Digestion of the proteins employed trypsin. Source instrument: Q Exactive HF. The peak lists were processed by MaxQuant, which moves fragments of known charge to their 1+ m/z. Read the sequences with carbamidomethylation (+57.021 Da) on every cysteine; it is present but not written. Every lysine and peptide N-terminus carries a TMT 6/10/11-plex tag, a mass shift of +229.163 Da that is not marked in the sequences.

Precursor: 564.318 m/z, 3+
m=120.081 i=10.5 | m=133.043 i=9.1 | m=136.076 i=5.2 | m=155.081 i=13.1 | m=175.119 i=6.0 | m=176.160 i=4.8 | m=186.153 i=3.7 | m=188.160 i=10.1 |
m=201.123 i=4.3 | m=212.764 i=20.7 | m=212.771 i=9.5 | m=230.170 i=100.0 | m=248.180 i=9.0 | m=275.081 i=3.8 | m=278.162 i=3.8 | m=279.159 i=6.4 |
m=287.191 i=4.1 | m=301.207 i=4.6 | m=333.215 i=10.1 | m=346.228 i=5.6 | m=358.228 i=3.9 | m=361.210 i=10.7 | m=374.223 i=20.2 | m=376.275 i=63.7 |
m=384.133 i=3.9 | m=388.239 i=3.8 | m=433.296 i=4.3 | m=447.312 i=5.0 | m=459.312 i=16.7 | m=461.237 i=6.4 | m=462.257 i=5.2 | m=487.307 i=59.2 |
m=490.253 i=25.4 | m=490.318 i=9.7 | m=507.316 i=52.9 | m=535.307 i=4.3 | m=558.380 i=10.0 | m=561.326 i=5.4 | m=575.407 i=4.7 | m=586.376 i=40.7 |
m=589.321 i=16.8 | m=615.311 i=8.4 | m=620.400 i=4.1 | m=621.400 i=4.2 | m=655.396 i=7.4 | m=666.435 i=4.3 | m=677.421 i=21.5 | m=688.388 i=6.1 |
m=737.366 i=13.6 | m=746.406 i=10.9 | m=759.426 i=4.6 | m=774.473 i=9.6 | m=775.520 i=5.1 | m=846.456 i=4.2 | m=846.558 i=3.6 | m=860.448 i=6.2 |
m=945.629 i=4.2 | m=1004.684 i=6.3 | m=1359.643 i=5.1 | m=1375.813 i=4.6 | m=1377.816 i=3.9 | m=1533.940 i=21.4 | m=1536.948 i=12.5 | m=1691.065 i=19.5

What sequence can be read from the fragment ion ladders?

A neutral mass of 1689.932 Da follows from the precursor at m/z 564.318 with charge 3+.

y series, read from the C-terminus, beginning at water plus a proton (19.018):
y1 376.275: +357.257 = K(+229.16)
y2 507.316: +131.041 = M
y3 620.400: +113.084 = L/I
y4 677.421: +57.021 = G
y5 774.473: +97.052 = P
From the final y ion to the whole peptide (MH+): 916.47 = a stretch that the mass alone does not identify

b fragments, read from the N-terminus, starting with one proton (1.007):
b1 287.191: +286.184 = G with the terminal +229.16
b2 374.223: +87.032 = S
b3 487.307: +113.084 = L/I
b4 586.376: +99.069 = V
b5 746.406: +160.030 = C(+57.02)
b6 860.448: +114.042 = N

From b 860.448, y 774.473 and the neutral mass: 57.03 = G

The spectrum is assigned to GSLVCNGPGLMK, calculated mass 1689.931 Da. The ladders do not distinguish L from I.

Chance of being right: 99%
Peaks accounted for:
376.275	y_1
507.316	y_2
620.400	y_3
677.421	y_4
774.473	y_5
287.191	b_1
374.223	b_2
487.307	b_3
586.376	b_4
746.406	b_5
860.448	b_6
346.228	a_2
459.312	a_3
558.380	a_4
133.043	C(cam) immonium
230.170	cleaved tag